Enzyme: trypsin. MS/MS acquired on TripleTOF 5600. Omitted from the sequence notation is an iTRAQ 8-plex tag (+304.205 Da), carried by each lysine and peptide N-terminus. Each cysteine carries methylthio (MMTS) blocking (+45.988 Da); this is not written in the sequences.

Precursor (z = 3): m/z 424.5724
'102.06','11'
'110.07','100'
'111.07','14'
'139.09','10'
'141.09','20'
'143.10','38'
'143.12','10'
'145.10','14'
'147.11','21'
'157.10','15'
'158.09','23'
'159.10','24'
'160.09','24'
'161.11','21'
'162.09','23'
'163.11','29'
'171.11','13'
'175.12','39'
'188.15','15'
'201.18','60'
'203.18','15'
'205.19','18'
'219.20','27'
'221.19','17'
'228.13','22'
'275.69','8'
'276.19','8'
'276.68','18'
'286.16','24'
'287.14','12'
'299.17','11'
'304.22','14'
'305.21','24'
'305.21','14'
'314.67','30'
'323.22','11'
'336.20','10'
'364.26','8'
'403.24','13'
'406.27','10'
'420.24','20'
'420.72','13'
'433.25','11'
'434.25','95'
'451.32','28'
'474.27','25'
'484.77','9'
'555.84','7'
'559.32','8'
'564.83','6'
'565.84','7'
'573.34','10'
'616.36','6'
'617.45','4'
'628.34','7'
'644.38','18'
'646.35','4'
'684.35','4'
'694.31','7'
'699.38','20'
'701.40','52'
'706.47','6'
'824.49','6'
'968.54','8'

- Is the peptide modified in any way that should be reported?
  Nope.

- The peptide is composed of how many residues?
  Number of residues: 9.

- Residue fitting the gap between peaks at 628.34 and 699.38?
  The match is alanine (A): gap 71.04, residue mass 71.04.

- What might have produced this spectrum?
  EHGAVAVER
Conf.: 0.99
Other candidates: -

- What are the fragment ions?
  175.12  y1+
474.27  y4+
573.34  y5+
644.38  y6+
701.40  y7+
434.25  b1+
286.16  b2++
628.34  b3+
314.67  b3++
699.38  b4+
968.54  b7+
484.77  b7++
158.09  y1-NH3+
287.14  y2-NH3+
406.27  a1+
228.13  int(GAV)
110.07  imm H
305.21  whole tag

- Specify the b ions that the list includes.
  b1, b2, b3, b4 and b7.

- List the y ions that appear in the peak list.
  y1, y4, y5, y6 and y7.